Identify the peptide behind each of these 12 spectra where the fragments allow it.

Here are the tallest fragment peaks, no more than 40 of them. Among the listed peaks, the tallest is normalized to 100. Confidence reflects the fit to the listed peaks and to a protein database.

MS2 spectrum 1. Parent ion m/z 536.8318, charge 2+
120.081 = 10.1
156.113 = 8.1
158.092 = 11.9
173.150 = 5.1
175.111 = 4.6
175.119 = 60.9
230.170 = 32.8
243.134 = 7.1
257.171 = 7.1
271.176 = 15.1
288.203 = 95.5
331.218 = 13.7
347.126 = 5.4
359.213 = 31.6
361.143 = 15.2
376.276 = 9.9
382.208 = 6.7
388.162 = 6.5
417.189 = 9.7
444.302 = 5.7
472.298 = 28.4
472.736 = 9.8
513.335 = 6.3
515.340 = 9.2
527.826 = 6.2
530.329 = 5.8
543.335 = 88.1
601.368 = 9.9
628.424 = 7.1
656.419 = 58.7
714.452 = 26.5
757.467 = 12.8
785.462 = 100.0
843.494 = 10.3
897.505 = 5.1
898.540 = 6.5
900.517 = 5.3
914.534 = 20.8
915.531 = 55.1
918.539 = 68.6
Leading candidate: (tmt)-ELAIELR
Reliability: uncertain, 50%
Lower-ranked matches: (tmt)-EIAIELR (uncertain, 50%)
Matched peaks, assuming the first:
175.12 → y1
288.20 → y2
530.33 → y4
601.37 → y5
714.45 → y6
359.21 → b1
472.30 → b2
543.34 → b3
656.42 → b4
785.46 → b5
898.54 → b6
158.09 → y1-NH3
271.18 → y2-NH3
331.22 → a1
444.30 → a2
515.34 → a3
628.42 → a4
757.47 → a5
527.83 → parent-H2O 2+
243.13 → int. IE
230.17 → cleaved tag

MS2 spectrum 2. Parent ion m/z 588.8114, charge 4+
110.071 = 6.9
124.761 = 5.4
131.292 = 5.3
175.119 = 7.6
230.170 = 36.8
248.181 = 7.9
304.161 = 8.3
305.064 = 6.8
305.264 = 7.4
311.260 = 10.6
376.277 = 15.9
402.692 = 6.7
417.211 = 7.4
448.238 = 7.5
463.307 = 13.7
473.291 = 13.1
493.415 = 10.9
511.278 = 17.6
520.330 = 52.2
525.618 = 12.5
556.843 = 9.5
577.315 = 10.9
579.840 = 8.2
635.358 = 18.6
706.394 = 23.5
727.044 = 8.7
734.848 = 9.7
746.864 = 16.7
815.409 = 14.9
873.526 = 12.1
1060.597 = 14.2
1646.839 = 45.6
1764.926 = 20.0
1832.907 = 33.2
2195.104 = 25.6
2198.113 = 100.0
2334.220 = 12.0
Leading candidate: (tmt)-TAADK(tmt)DRGEEDADGSK(tmt)
Reliability: secure, 99%
Lower-ranked matches: none found
Order not fixed by the main ion series: T1-A3, K5-D6, R7-E10
Matched peaks:
376.28 → y1
463.31 → y2
520.33 → y3
635.36 → y4
706.39 → y5
1764.93 → y12
473.29 → b3
1060.60 → b6
511.28 → b10 3+
1646.84 → b11
1832.91 → b13
815.41 → b11-NH3 2+
230.17 → cleaved tag

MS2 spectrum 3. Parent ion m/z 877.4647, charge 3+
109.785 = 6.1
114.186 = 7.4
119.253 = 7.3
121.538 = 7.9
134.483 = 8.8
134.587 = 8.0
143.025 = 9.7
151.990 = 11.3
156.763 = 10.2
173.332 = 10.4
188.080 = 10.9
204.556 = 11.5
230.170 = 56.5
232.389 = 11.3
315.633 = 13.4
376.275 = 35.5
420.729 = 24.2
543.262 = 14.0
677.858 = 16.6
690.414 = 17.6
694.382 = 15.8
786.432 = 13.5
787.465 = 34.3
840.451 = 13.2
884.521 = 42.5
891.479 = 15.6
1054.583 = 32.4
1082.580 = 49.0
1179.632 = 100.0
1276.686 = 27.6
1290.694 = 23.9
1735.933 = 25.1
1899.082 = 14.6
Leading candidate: (tmt)-GGRPNEIEPPPPEM(ox)PPWQK(tmt)
Reliability: probable, 90%
Lower-ranked matches: none found
Order not fixed by the main ion series: G1-E6, I7-E8, P11-M14, W17-Q18
Matched peaks:
376.28 → y1
690.41 → y3
787.47 → y4
884.52 → y5
677.86 → y9 2+
840.45 → b6
420.73 → b6 2+
1082.58 → b8
1179.63 → b9
1276.69 → b10
694.38 → b5-NH3
1054.58 → a8
230.17 → cleaved tag

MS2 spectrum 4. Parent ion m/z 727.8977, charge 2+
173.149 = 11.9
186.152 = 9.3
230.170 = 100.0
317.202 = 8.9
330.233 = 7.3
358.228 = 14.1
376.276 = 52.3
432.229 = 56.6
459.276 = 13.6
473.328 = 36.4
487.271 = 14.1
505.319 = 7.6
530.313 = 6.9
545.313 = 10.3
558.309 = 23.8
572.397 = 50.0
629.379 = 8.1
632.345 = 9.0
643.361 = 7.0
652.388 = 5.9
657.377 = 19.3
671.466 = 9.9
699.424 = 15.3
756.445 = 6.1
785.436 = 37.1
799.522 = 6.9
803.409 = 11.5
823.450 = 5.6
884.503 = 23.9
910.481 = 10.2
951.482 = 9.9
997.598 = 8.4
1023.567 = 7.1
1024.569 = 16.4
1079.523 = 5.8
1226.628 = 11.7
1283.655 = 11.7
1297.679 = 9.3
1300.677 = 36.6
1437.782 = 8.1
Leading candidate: (tmt)-SDLSGNFEK(tmt)
Reliability: secure, 99%
Lower-ranked matches: none found
Order not fixed by the main ion series: G5-N6
Matched peaks:
376.28 → y1
505.32 → y2
652.39 → y3
823.45 → y5
910.48 → y6
1023.57 → y7
317.20 → b1
432.23 → b2
545.31 → b3
632.35 → b4
803.41 → b6
1079.52 → b8
230.17 → cleaved tag

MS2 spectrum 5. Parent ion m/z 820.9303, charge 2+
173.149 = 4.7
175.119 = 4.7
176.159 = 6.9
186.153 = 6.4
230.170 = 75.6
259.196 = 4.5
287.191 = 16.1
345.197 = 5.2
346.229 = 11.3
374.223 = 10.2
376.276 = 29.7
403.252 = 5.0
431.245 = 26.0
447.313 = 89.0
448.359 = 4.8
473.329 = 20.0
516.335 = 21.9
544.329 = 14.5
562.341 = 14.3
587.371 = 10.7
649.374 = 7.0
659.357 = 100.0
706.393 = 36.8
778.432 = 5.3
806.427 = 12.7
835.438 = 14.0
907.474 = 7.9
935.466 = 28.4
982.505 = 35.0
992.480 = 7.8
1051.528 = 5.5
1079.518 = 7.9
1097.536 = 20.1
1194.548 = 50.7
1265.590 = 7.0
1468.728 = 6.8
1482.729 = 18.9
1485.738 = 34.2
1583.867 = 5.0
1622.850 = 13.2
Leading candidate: (tmt)-GSGLDFEGSDAK(tmt)
Reliability: secure, 99%
Lower-ranked matches: none found
Order not fixed by the main ion series: none
Matched peaks:
376.28 → y1
447.31 → y2
562.34 → y3
649.37 → y4
706.39 → y5
835.44 → y6
982.51 → y7
1097.54 → y8
287.19 → b1
374.22 → b2
431.25 → b3
544.33 → b4
659.36 → b5
806.43 → b6
935.47 → b7
992.48 → b8
1079.52 → b9
1194.55 → b10
1265.59 → b11
259.20 → a1
346.23 → a2
403.25 → a3
516.34 → a4
778.43 → a6
907.47 → a7
1051.53 → a9
230.17 → cleaved tag

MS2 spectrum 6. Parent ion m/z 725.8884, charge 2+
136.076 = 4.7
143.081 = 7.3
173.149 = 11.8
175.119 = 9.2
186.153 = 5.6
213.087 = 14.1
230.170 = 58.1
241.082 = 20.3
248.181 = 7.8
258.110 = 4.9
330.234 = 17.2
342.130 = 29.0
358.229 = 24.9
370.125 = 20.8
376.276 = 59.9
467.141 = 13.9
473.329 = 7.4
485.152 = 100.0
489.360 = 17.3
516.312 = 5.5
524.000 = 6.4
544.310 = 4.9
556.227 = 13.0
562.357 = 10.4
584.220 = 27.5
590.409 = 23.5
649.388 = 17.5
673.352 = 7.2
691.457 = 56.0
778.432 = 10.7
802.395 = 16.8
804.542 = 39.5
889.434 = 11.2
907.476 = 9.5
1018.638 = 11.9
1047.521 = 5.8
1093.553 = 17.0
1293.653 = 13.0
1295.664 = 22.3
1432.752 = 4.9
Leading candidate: (tmt)-QWEESWK(tmt)
Reliability: secure, 99%
Lower-ranked matches: none found
Order not fixed by the main ion series: none
Matched peaks:
376.28 → y1
562.36 → y2
649.39 → y3
778.43 → y4
907.48 → y5
1093.55 → y6
358.23 → b1
544.31 → b2
673.35 → b3
802.40 → b4
889.43 → b5
330.23 → a1
516.31 → a2
230.17 → cleaved tag

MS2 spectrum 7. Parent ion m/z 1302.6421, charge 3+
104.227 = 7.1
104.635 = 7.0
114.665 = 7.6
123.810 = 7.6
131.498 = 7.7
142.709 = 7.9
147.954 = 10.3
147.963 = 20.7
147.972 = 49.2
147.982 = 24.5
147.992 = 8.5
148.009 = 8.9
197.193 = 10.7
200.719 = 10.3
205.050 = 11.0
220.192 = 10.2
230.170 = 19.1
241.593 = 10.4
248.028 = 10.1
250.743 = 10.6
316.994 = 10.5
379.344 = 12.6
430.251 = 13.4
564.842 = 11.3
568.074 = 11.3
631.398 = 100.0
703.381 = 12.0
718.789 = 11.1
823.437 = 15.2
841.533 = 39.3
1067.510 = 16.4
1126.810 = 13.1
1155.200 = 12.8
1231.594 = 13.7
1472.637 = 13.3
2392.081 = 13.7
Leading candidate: (tmt)-AEVTEEVEDGK(tmt)EEDDEEETENSLPIPASK(tmt)
Reliability: probable, 90%
Lower-ranked matches: none found
Order not fixed by the main ion series: A1-E2, V3-D9, G10-K11, E12-D15, E18-L23, P24-I25, P26-K29
Matched peaks:
631.40 → y4
841.53 → y6
430.25 → b2
1231.59 → b9
823.44 → b11 2+
1067.51 → b15 2+
2392.08 → b17
230.17 → cleaved tag

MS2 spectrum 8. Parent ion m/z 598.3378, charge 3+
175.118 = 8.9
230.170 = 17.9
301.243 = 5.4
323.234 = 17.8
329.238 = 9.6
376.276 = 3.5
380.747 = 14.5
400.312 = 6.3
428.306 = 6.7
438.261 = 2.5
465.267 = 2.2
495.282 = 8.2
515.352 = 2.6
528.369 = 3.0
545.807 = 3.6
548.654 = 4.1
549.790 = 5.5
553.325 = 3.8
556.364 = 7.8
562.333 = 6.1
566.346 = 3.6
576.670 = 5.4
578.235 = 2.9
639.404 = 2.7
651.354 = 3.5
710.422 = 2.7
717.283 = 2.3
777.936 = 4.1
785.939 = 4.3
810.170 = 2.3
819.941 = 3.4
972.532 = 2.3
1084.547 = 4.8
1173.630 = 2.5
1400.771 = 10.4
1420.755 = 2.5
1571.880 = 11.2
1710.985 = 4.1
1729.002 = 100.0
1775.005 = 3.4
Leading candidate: (tmt)-VVQM(ox)TNDDIK(tmt)R
Reliability: secure, 99%
Lower-ranked matches: none found
Order not fixed by the main ion series: I9-K10
Matched peaks:
175.12 → y1
323.23 → y3 2+
380.75 → y4 2+
438.26 → y5 2+
495.28 → y6 2+
545.81 → y7 2+
329.24 → b1
428.31 → b2
556.36 → b3
515.35 → y2-NH3
972.53 → y6-NH3
1400.77 → y10-CH4SO
639.40 → b4-CH4SO
1084.55 → b8-CH4SO
301.24 → a1
400.31 → a2
528.37 → a3
230.17 → cleaved tag

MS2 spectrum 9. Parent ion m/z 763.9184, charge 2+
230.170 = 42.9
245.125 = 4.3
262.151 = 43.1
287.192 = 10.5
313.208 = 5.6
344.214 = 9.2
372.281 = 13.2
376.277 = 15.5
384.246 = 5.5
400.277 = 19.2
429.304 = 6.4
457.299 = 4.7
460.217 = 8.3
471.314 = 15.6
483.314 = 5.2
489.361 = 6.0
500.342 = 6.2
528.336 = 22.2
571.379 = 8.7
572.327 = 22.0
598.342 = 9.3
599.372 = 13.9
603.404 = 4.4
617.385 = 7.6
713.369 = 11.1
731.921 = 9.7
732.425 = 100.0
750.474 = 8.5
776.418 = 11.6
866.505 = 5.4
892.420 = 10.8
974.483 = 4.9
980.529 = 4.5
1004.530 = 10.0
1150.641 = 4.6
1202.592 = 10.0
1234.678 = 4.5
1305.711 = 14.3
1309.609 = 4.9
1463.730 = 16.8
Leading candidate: (tmt)-M(ox)AVDDFNLK(tmt)
Reliability: probable, 90%
Lower-ranked matches: none found
Order not fixed by the main ion series: A2-V3
Matched peaks:
376.28 → y1
489.36 → y2
603.40 → y3
750.47 → y4
980.53 → y6
1150.64 → y8
384.25 → b2-CH4SO
483.31 → b3-CH4SO
598.34 → b4-CH4SO
713.37 → b5-CH4SO
974.48 → b7-CH4SO
731.92 → parent-CH4SO 2+
230.17 → cleaved tag

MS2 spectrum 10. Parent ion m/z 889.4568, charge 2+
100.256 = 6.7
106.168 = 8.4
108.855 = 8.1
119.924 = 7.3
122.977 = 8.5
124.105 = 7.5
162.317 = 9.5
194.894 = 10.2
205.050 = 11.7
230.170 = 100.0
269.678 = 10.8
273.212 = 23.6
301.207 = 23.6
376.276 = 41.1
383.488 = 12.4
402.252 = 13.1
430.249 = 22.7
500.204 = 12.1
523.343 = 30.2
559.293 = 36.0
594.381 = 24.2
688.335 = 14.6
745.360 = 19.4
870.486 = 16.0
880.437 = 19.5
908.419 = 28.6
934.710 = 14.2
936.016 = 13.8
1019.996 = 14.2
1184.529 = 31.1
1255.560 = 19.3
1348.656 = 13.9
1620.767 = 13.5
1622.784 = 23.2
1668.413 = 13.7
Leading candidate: (tmt)-AEEEGYFEAFK(tmt)
Reliability: secure, 99%
Lower-ranked matches: none found
Order not fixed by the main ion series: F7-E8
Matched peaks:
376.28 → y1
523.34 → y2
594.38 → y3
870.49 → y5
1348.66 → y9
301.21 → b1
430.25 → b2
559.29 → b3
688.34 → b4
745.36 → b5
908.42 → b6
1184.53 → b8
1255.56 → b9
273.21 → a1
402.25 → a2
230.17 → cleaved tag

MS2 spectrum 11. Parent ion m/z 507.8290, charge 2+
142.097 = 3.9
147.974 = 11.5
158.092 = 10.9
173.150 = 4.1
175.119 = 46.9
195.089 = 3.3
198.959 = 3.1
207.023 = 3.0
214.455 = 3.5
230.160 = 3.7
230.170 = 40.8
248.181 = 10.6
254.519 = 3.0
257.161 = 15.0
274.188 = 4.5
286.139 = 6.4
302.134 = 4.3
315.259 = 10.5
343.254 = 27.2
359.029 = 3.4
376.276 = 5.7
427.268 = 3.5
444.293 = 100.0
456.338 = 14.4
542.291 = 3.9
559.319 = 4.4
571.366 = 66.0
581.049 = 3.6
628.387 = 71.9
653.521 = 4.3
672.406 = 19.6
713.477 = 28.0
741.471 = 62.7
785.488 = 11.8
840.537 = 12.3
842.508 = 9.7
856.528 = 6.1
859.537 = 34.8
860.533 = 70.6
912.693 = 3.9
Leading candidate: (tmt)-LLDGLVR
Reliability: secure, 98%
Lower-ranked matches: none found
Order not fixed by the main ion series: none
Matched peaks:
175.12 → y1
274.19 → y2
444.29 → y4
559.32 → y5
672.41 → y6
343.25 → b1
456.34 → b2
571.37 → b3
628.39 → b4
741.47 → b5
840.54 → b6
158.09 → y1-NH3
257.16 → y2-NH3
427.27 → y4-NH3
542.29 → y5-NH3
315.26 → a1
713.48 → a5
286.14 → int. LDG
230.17 → cleaved tag

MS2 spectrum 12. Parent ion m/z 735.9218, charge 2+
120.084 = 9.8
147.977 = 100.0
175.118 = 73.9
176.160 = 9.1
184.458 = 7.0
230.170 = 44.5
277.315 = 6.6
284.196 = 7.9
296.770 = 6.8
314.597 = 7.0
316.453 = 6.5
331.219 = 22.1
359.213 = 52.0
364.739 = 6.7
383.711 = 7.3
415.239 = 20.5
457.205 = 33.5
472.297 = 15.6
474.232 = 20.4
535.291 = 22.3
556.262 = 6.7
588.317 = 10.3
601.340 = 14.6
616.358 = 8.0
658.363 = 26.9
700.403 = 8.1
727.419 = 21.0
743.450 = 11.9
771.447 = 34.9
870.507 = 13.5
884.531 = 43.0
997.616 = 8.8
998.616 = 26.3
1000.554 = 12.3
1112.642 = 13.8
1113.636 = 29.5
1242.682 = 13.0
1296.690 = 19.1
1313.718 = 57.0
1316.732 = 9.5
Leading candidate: (tmt)-ELEGILLPSDR
Reliability: secure, 99%
Lower-ranked matches: none found
Order not fixed by the main ion series: P8-D10
Matched peaks:
175.12 → y1
474.23 → y4
700.40 → y6
870.51 → y8
1112.64 → y10
359.21 → b1
472.30 → b2
601.34 → b3
658.36 → b4
771.45 → b5
884.53 → b6
997.62 → b7
457.21 → y4-NH3
331.22 → a1
743.45 → a5
284.20 → int. GIL
230.17 → cleaved tag

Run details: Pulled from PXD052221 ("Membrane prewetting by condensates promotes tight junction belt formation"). Species sampled: Canis lupus familiaris. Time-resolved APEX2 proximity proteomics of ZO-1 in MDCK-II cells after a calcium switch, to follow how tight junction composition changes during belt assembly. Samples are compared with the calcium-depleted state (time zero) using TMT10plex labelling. Protein digestion was performed with trypsin. Tandem mass spectra were obtained on Orbitrap Fusion Lumos.